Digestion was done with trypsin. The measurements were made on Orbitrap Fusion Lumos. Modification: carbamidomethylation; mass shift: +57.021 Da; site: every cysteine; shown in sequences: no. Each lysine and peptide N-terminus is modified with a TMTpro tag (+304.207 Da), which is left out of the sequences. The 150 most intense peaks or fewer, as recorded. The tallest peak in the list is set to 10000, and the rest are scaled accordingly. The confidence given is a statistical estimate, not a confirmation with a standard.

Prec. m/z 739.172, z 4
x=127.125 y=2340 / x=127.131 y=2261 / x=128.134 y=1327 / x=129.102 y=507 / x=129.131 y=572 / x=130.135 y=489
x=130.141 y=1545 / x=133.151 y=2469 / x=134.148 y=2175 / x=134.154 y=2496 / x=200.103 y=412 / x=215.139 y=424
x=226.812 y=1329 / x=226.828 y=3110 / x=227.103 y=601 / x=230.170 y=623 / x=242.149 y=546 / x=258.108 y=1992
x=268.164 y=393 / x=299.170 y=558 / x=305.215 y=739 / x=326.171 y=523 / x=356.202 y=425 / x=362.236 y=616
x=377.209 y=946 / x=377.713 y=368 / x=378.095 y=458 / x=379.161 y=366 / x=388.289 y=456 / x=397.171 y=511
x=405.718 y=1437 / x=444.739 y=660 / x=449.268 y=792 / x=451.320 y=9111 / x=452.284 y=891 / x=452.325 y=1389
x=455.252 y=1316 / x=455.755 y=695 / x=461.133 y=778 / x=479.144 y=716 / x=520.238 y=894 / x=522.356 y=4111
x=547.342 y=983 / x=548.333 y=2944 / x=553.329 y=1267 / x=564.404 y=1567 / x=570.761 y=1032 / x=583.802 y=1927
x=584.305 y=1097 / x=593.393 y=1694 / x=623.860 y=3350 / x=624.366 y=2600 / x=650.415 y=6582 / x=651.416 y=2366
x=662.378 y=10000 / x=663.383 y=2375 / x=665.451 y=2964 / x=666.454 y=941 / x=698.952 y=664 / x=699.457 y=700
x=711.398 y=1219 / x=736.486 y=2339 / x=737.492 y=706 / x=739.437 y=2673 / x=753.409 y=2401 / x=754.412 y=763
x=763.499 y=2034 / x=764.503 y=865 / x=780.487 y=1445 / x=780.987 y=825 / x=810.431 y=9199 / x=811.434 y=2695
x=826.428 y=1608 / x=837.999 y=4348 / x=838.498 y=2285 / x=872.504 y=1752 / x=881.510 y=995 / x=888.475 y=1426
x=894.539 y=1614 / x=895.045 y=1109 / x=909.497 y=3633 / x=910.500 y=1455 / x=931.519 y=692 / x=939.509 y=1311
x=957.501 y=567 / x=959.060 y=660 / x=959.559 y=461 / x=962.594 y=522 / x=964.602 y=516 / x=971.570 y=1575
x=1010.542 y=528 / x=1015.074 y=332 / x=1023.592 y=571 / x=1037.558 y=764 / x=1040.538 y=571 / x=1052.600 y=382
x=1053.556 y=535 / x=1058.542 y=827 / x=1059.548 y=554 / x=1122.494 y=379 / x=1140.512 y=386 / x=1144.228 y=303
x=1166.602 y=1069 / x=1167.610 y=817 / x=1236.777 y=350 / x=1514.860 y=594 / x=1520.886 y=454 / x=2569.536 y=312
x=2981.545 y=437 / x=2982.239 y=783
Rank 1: FTAEGVQEIDYKDIATLK (prob. 99%)
Modifications: only the fixed ones | Formula: C116[13C]21H220N24[15N]6O40 | Calculated monoisotopic mass: 2952.6630 Da | Intensity explained: 49% | Backbone bonds with an ion: 15 of 17 | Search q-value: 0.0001 | Order not shown by the fragments: A3-E4, D13-I14
Fragment annotation: reporter ion = 127.125, reporter ion = 127.131, reporter ion = 128.134, reporter ion = 129.131, reporter ion = 130.135, reporter ion = 130.141, reporter ion = 133.151, reporter ion = 134.148, reporter ion = 134.154, int(AEG) = 258.108, intact tag = 305.215, y1 = 451.320, b1 = 452.284, y1 iso1 = 452.325, b2 = 553.329, y2 = 564.404, y3 = 665.451, y3 iso1 = 666.454, y7(2+) = 698.952, y7(2+) iso1 = 699.457, int(DYK) = 711.398, y4 = 736.486, y4 iso1 = 737.492, b4 = 753.409, b4 iso1 = 754.412, y8(2+) = 780.487, y8(2+) iso1 = 780.987, b5 = 810.431, b5 iso1 = 811.434, int(DYKD) = 826.428, y9(2+) = 837.999, y9(2+) iso1 = 838.498, a6 = 881.510, y10(2+) = 894.539, y10(2+) iso1 = 895.045, b6 = 909.497, b6 iso1 = 910.500, y11(2+) = 959.060, y11(2+) iso1 = 959.559, y6 = 964.602, b7 = 1037.558, b8 = 1166.602, b8 iso1 = 1167.610